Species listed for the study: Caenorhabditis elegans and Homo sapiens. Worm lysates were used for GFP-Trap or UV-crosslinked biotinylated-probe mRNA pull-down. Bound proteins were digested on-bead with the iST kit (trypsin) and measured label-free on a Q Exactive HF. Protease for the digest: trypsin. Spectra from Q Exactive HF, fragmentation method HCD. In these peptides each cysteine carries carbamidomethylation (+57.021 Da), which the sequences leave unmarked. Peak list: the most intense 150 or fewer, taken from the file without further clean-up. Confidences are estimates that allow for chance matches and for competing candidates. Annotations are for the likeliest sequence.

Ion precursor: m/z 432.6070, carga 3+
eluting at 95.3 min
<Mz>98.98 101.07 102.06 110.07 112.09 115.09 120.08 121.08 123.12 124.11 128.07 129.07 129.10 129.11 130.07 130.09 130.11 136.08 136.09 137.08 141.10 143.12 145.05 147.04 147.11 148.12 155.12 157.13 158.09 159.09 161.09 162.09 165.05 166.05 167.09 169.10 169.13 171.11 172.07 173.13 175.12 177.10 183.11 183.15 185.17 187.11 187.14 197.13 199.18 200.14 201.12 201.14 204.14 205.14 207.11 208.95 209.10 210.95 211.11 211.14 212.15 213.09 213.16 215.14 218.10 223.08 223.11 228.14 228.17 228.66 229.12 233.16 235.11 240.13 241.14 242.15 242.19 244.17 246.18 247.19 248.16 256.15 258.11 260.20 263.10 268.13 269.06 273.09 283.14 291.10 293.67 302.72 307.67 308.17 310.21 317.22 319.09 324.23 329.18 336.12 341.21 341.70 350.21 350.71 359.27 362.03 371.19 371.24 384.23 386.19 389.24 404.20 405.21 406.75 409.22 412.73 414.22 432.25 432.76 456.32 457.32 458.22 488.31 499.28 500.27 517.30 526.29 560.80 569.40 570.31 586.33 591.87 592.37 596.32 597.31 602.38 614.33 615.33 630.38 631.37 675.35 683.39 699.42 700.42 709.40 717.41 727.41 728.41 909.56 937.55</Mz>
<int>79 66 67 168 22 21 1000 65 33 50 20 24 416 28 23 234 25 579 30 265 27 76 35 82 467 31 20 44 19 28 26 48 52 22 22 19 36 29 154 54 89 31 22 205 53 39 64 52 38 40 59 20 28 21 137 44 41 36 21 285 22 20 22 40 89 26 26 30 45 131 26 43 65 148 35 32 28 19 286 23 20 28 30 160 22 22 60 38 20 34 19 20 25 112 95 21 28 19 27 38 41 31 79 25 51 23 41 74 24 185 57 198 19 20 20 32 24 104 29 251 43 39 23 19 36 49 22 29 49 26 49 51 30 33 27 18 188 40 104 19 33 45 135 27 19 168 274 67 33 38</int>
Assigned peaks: 147.11 y1+, 246.18 y2+, 359.27 y3+, 456.32 y4+, 228.66 y4++, 569.40 y5+, 591.87 y10++, 228.14 b2+, 384.23 b3+, 614.33 b5+, 307.67 b5++, 727.41 b6+, 937.55 b8+, 129.10 y1-H2O+, 130.09 y1-NH3+, 228.17 y2-H2O+, 211.11 b2-NH3+, 596.32 b5-H2O+, 597.31 b5-NH3+, 709.40 b6-H2O+, 200.14 a2+, 586.33 a5+, 699.42 a6+, 310.21 int(PIV), 324.23 int(LLP), 102.06 immonium E, 112.09 immonium R-NH3, 129.11 immonium R, 148.12 y1+ M+1, 247.19 y2+ M+1, 457.32 y4+ M+1, 592.37 y10++ M+1, 615.33 b5+ M+1, 700.42 a6+ M+1, 728.41 b6+ M+1
Peptide matches: {"INRETLLPIVK": 0.99}
Modified residues: none
Elemental formula: C59H106N16O16
Precursor error: +1.5 ppm
Matched intensity: 31%
Protein match: UTP--glucose-1-phosphate uridylyltransferase (rml-1, Q9XUS5)
Protein positions: 211-221
Species: Caenorhabditis elegans
Neutral mass: 1294.799 Da
Residues whose order the peaks leave open: E4-T5